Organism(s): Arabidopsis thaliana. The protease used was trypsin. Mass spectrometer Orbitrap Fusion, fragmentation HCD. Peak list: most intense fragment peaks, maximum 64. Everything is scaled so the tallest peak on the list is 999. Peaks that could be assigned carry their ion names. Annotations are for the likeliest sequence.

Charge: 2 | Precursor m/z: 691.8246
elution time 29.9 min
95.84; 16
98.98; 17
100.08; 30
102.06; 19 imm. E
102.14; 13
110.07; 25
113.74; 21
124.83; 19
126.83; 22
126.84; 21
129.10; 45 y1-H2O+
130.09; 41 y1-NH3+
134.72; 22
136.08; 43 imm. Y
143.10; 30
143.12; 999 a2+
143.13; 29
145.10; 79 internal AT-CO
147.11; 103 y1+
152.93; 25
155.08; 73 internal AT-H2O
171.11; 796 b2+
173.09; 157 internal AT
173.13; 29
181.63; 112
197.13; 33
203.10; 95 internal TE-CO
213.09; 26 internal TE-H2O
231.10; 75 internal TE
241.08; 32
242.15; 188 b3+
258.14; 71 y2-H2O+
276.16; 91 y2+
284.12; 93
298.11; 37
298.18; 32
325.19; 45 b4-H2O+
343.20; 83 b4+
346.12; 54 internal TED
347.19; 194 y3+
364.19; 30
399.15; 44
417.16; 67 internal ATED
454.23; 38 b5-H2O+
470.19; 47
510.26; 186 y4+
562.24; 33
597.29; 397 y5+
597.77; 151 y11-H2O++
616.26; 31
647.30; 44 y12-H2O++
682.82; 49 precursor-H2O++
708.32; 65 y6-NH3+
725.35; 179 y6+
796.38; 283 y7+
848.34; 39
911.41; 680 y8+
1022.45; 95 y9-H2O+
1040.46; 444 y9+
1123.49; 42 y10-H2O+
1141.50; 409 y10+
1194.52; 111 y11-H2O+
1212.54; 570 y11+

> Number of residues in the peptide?
Peptide length = 13 residues.

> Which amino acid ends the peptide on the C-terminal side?
Residue: lysine (K).

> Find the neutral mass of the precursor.
Computed: 1381.635 Da. Method: (m/z − 1.00728) × 2.

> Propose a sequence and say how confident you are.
{"AVATEDAQSYAEK": "99%"}

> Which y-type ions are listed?
y1, y2, y3, y4, y5, y6, y7, y8, y9, y10 and y11.